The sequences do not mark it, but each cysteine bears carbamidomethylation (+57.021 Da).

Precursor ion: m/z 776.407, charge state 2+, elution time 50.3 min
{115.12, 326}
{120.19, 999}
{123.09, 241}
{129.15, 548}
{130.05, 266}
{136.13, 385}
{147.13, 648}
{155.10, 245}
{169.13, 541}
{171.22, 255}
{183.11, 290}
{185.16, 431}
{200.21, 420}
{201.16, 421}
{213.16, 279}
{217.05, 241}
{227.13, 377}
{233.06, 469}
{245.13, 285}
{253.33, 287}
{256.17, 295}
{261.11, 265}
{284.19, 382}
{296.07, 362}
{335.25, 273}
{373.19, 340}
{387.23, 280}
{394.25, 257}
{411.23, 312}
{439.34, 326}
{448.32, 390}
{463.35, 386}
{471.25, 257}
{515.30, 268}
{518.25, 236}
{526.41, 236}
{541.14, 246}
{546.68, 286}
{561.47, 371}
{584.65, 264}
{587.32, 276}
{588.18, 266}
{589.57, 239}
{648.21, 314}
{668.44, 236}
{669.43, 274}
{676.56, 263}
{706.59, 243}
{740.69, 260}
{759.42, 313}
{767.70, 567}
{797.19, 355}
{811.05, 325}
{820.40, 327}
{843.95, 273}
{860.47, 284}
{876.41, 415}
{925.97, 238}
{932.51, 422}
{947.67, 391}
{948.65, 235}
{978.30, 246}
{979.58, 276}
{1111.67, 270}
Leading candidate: QAIEYAWELLTSK - almost certain
Mods: none
Elemental formula: C72H110N16O22
Intensity explained: 24%
Bond coverage: 7 of 12
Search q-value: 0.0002
Protein: Alanine--tRNA ligase (alaS, P57483)
Stretches of unproven order: Q1-A2, I3-Y5, W7-E8, T11-S12
Peak identities: 147.13 -> y1 | 335.25 -> y3 | 448.32 -> y4 | 561.47 -> y5 | 876.41 -> y7 | 947.67 -> y8 | 200.21 -> b2 | 129.15 -> y1-18 | 183.11 -> b2-17 | 587.32 -> b5-18 | 767.70 -> precursor-18(2+) | 136.13 -> imm(Y) | 948.65 -> y8 iso1

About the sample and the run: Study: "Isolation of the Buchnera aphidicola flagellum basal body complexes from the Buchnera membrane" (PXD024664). The sample comes from Buchnera aphidicola str. APS (Acyrthosiphon pisum). Peptides were generated by digestion with trypsin. The spectra were recorded on Orbitrap Fusion. Fragment m/z values are accurate only to about 0.5.